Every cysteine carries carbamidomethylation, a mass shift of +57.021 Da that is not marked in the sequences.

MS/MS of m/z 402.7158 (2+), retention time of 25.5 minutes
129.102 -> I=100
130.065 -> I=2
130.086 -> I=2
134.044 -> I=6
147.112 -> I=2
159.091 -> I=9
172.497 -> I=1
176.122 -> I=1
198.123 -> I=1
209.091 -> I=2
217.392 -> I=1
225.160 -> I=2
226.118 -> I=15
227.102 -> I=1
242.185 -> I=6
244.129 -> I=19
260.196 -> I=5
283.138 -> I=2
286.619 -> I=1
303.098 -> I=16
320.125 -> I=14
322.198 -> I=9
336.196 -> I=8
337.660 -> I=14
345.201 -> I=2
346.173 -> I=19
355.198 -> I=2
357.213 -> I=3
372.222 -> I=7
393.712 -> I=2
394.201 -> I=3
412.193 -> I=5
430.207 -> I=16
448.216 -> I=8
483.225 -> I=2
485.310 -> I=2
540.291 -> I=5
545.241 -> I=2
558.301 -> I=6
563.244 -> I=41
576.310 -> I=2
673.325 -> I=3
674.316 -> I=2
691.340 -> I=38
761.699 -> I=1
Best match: LKDKWD
Estimated confidence: high
Mods: none
Molecular formula: C37H57N9O11
Calculated mass: 803.4178 Da
Precursor error: -0.9 ppm
Protein: Podocalyxin (PODXL, O00592)
Position in protein: 428-433
Taxon: Homo sapiens
Precursor neutral mass: 803.417 Da
Order taken from the database: none
Explained peaks: y1 +D = 134.044, y2 +W = 320.125, y3 +K = 448.216, y4 +D = 563.244, y5 +K = 691.340, y5(2+) = 346.173, b2 +LK = 242.185, b3 +D = 357.213, b4 +K = 485.310, b5(2+) +W = 336.196, y3-H2O = 430.207, y4-H2O = 545.241, y5-H2O = 673.325, y5-NH3 = 674.316, y5-NH3(2+) = 337.660, b2-NH3 = 225.160, parent-H2O(2+) = 393.712, parent-NH3(2+) = 394.201, int(KD) = 244.129, int(KDK) = 372.222, int(KDKW) = 558.301, immonium W = 159.091

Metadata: The sample is from Homo sapiens. Spectra were acquired by HCD fragmentation.